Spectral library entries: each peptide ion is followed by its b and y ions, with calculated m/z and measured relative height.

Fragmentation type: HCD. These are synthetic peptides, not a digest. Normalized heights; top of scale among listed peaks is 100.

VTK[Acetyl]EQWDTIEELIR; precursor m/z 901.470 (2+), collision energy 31
- MZ 175.119 rel 16.00 ann y1
- MZ 201.123 rel 5.00 ann b2
- MZ 288.203 rel 10.00 ann y2
- MZ 371.229 rel 13.00 ann b3
- MZ 401.287 rel 12.00 ann y3
- MZ 500.271 rel 15.00 ann b4
- MZ 530.330 rel 18.01 ann y4
- MZ 628.330 rel 7.00 ann b5
- MZ 659.372 rel 31.01 ann y5
- MZ 772.456 rel 17.00 ann y6
- MZ 801.412 rel 4.00 ann y12++
- MZ 814.409 rel 5.00 ann b6
- MZ 873.504 rel 45.00 ann y7
- MZ 988.531 rel 79.00 ann y8
- MZ 1174.610 rel 100.00 ann y9
- MZ 1302.669 rel 66.99 ann y10
- MZ 1431.711 rel 58.01 ann y11
- MZ 1601.817 rel 9.00 ann y12

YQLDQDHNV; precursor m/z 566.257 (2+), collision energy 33
- MZ 232.129 rel 5.00 ann y2
- MZ 292.129 rel 77.00 ann b2
- MZ 369.188 rel 31.01 ann y3
- MZ 405.213 rel 4.00 ann b3
- MZ 484.215 rel 15.00 ann y4
- MZ 520.240 rel 1.00 ann b4
- MZ 612.274 rel 15.00 ann y5
- MZ 727.301 rel 41.99 ann y6
- MZ 840.385 rel 100.00 ann y7
- MZ 968.443 rel 7.00 ann y8

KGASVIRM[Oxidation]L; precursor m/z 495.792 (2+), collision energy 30
- MZ 186.124 rel 9.68 ann b2
- MZ 257.161 rel 9.68 ann b3
- MZ 356.727 rel 6.45 ann b7++
- MZ 430.245 rel 9.68 ann b8++
- MZ 435.238 rel 9.68 ann y3
- MZ 443.261 rel 9.68 ann b5
- MZ 548.323 rel 19.36 ann y4
- MZ 556.345 rel 6.45 ann b6
- MZ 647.391 rel 9.68 ann y5
- MZ 734.423 rel 19.36 ann y6
- MZ 805.460 rel 29.03 ann y7
- MZ 862.482 rel 100.00 ann y8

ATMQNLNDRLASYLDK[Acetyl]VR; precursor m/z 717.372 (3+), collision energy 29
- MZ 173.092 rel 13.00 ann b2
- MZ 175.119 rel 5.00 ann y1
- MZ 304.133 rel 1.00 ann b3
- MZ 336.706 rel 1.00 ann y5++
- MZ 444.293 rel 9.00 ann y3
- MZ 522.748 rel 3.00 ann b9++
- MZ 559.320 rel 17.00 ann y4
- MZ 579.290 rel 1.00 ann b10++
- MZ 631.864 rel 10.00 ann y10++
- MZ 659.318 rel 1.00 ann b6
- MZ 672.404 rel 14.00 ann y5
- MZ 689.378 rel 7.00 ann y11++
- MZ 746.399 rel 40.99 ann y12++
- MZ 802.941 rel 35.01 ann y13++
- MZ 835.467 rel 10.00 ann y6
- MZ 859.963 rel 100.00 ann y14++
- MZ 922.499 rel 21.00 ann y7
- MZ 923.992 rel 85.01 ann y15++
- MZ 989.512 rel 68.02 ann y16++
- MZ 993.536 rel 8.00 ann y8
- MZ 1040.036 rel 4.00 ann y17++
- MZ 1106.620 rel 3.00 ann y9

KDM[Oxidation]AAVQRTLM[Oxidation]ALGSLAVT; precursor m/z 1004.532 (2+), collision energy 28
- MZ 219.134 rel 2.70 ann y2
- MZ 244.129 rel 2.70 ann b2
- MZ 391.165 rel 1.35 ann b3
- MZ 462.202 rel 2.70 ann b4
- MZ 533.239 rel 2.70 ann b5
- MZ 547.309 rel 2.70 ann y6
- MZ 632.307 rel 4.05 ann b6
- MZ 639.321 rel 4.05 ann b11++
- MZ 660.393 rel 1.35 ann y7
- MZ 674.839 rel 8.11 ann b12++
- MZ 731.381 rel 18.92 ann b13++
- MZ 759.892 rel 10.81 ann b14++
- MZ 803.408 rel 31.08 ann b15++
- MZ 859.950 rel 41.89 ann b16++
- MZ 878.465 rel 1.35 ann y9
- MZ 895.469 rel 100.00 ann b17++
- MZ 916.467 rel 2.70 ann b8
- MZ 945.003 rel 72.95 ann b18++
- MZ 1017.515 rel 1.35 ann b9
- MZ 1130.599 rel 2.70 ann b10
- MZ 1277.634 rel 2.70 ann b11
- MZ 1348.671 rel 1.35 ann b12
- MZ 1461.755 rel 2.70 ann b13

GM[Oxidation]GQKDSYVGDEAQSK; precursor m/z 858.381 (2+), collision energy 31
- MZ 205.064 rel 35.30 ann b2
- MZ 234.145 rel 88.23 ann y2
- MZ 362.203 rel 35.30 ann y3
- MZ 433.241 rel 35.30 ann y4
- MZ 562.283 rel 58.84 ann y5
- MZ 633.266 rel 29.42 ann b6
- MZ 642.264 rel 17.65 ann b12++
- MZ 663.812 rel 29.42 ann y12++
- MZ 734.332 rel 100.00 ann y7
- MZ 756.352 rel 58.84 ann y14++
- MZ 833.400 rel 41.19 ann y8
- MZ 883.361 rel 29.42 ann b8
- MZ 982.430 rel 23.54 ann b9
- MZ 996.463 rel 47.07 ann y9
- MZ 1083.495 rel 58.84 ann y10
- MZ 1198.522 rel 94.14 ann y11
- MZ 1326.617 rel 29.42 ann y12

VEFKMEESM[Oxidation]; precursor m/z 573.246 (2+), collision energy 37
- MZ 166.053 rel 100.00 ann y1
- MZ 229.118 rel 79.00 ann b2
- MZ 253.085 rel 64.01 ann y2
- MZ 376.187 rel 7.00 ann b3
- MZ 382.128 rel 4.00 ann y3
- MZ 504.282 rel 3.00 ann b4
- MZ 511.170 rel 3.00 ann y4
- MZ 635.322 rel 10.00 ann b5
- MZ 642.211 rel 8.00 ann y5
- MZ 764.365 rel 9.00 ann b6
- MZ 770.306 rel 16.00 ann y6
- MZ 893.407 rel 4.00 ann b7
- MZ 917.374 rel 31.01 ann y7
- MZ 1046.417 rel 8.00 ann y8

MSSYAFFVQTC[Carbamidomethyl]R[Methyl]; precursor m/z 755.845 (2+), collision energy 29
- MZ 189.135 rel 8.00 ann y1
- MZ 219.080 rel 12.00 ann b2
- MZ 306.112 rel 4.00 ann b3
- MZ 450.213 rel 18.01 ann y3
- MZ 540.212 rel 10.00 ann b5
- MZ 578.271 rel 42.99 ann y4
- MZ 677.340 rel 58.01 ann y5
- MZ 824.408 rel 91.02 ann y6
- MZ 971.477 rel 100.00 ann y7
- MZ 1042.514 rel 64.99 ann y8
- MZ 1205.577 rel 14.00 ann y9
- MZ 1292.609 rel 14.00 ann y10
- MZ 1379.641 rel 7.00 ann y11

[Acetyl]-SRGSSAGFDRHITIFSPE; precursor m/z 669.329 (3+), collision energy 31
- MZ 148.060 rel 2.00 ann y1
- MZ 245.113 rel 100.00 ann y2
- MZ 286.151 rel 2.00 ann b2
- MZ 332.145 rel 13.00 ann y3
- MZ 532.249 rel 3.00 ann b10++
- MZ 600.779 rel 10.00 ann b11++
- MZ 645.295 rel 1.00 ann b7
- MZ 657.321 rel 5.00 ann b12++
- MZ 707.845 rel 16.00 ann b13++
- MZ 764.387 rel 20.00 ann b14++
- MZ 837.921 rel 22.00 ann b15++
- MZ 881.437 rel 27.00 ann b16++
- MZ 907.390 rel 7.00 ann b9

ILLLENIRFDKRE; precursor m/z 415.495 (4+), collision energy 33
- MZ 227.175 rel 18.99 ann b2
- MZ 284.156 rel 2.00 ann y6+++
- MZ 304.162 rel 3.00 ann y2
- MZ 340.259 rel 2.00 ann b3
- MZ 425.730 rel 1.00 ann y6++
- MZ 432.257 rel 56.98 ann y3
- MZ 478.268 rel 1.00 ann y11+++
- MZ 482.272 rel 5.00 ann y7++
- MZ 539.294 rel 23.00 ann y8++
- MZ 603.815 rel 54.98 ann y9++
- MZ 660.357 rel 100.00 ann y10++
- MZ 694.352 rel 2.00 ann y5
- MZ 716.899 rel 18.01 ann y11++
- MZ 773.441 rel 15.00 ann y12++

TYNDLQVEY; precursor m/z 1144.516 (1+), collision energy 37
- MZ 182.081 rel 12.00 ann y1
- MZ 265.118 rel 100.00 ann b2
- MZ 311.124 rel 2.00 ann y2
- MZ 379.161 rel 26.00 ann b3
- MZ 494.188 rel 87.01 ann b4
- MZ 607.272 rel 11.00 ann b5
- MZ 735.331 rel 2.00 ann b6

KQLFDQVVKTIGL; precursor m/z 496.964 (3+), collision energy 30
- MZ 132.102 rel 27.00 ann y1
- MZ 189.123 rel 48.00 ann y2
- MZ 257.161 rel 7.00 ann b2
- MZ 302.207 rel 3.00 ann y3
- MZ 315.713 rel 8.00 ann y6++
- MZ 316.674 rel 7.00 ann b5++
- MZ 370.245 rel 26.00 ann b3
- MZ 380.703 rel 3.00 ann b6++
- MZ 403.255 rel 5.00 ann y4
- MZ 517.313 rel 15.00 ann b4
- MZ 531.350 rel 48.00 ann y5
- MZ 594.343 rel 6.00 ann b10++
- MZ 630.419 rel 100.00 ann y6
- MZ 632.340 rel 34.01 ann b5
- MZ 679.396 rel 5.00 ann b12++
- MZ 729.487 rel 18.99 ann y7
- MZ 760.399 rel 58.98 ann b6
- MZ 859.467 rel 18.01 ann b7
- MZ 958.536 rel 9.00 ann b8